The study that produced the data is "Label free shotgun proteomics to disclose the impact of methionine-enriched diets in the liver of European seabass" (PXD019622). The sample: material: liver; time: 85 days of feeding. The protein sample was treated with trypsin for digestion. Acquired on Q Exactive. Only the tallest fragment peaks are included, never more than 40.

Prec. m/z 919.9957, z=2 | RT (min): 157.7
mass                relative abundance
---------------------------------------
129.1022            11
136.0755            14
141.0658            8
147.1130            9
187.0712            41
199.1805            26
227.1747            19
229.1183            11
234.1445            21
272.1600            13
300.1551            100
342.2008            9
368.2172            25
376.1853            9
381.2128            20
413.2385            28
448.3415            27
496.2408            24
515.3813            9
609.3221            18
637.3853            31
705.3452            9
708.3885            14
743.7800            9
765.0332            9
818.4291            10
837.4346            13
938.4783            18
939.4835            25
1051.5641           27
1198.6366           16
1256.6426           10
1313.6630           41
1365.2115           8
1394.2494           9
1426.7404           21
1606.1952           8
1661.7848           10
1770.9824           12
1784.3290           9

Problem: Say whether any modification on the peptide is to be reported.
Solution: No.

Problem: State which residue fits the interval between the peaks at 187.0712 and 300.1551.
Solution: The two peaks differ by 113.0839; this matches leucine or isoleucine (L/I), residue mass 113.0841.

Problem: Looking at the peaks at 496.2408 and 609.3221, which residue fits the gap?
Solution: The spacing of 113.0813 matches leucine or isoleucine (L/I), whose residue mass is 113.0841.

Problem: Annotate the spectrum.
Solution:
147.1130 → y1
234.1445 → y2
381.2128 → y3
496.2408 → y4
609.3221 → y5
708.3885 → y6
837.4346 → y7
938.4783 → y8
1051.5641 → y9
1198.6366 → y10
1313.6630 → y11
1426.7404 → y12
187.0712 → b2
300.1551 → b3
413.2385 → b4
129.1022 → y1-H2O
272.1600 → a3
199.1805 → int LL-CO
227.1747 → int LL
229.1183 → int LD
342.2008 → int LLD
376.1853 → int LDF

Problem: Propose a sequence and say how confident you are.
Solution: GELLLDFLTEVLDFSK
Est. probability: 99%
Next best: -

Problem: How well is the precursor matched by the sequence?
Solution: From the calculated m/z, 919.9929, an error of +3.0 ppm follows.

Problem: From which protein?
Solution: Histamine N-methyltransferase (LOC127366032, A0A8C4HZB9), residues 237 to 252.

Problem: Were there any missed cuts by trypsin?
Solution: There are none.